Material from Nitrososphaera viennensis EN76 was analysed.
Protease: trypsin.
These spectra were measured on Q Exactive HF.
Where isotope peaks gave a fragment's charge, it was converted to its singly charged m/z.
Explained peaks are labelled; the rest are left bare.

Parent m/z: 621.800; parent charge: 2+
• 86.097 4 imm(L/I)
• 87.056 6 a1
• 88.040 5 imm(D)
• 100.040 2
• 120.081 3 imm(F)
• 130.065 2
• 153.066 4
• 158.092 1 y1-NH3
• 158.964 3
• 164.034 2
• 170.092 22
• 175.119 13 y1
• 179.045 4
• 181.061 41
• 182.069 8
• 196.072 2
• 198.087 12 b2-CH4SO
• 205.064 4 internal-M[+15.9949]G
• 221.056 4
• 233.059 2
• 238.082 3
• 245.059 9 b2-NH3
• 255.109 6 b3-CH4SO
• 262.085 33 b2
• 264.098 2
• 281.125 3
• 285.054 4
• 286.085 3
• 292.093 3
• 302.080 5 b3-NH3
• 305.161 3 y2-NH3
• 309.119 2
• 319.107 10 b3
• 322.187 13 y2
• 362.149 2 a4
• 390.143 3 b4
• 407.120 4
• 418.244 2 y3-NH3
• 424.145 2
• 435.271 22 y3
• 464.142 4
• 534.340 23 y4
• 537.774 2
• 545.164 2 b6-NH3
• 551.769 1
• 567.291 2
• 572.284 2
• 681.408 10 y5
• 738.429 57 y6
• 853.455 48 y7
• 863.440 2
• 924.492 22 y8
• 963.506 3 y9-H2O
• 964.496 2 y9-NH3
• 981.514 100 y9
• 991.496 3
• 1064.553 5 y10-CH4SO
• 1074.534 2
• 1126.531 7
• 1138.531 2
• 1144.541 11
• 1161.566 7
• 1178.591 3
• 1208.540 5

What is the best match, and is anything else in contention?
NM[+15.9949]GADGFVLFR, 0.99

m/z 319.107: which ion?
The ion b3 accounts for m/z 319.107: the first 3 residues (NMG), charge 1+.

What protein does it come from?
ABC uptake transporter, permease protein (NVIE_028060, A0A060HVJ9), residues 196 to 206.

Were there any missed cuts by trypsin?
There are none.

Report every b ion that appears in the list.
b2, b3 and b4.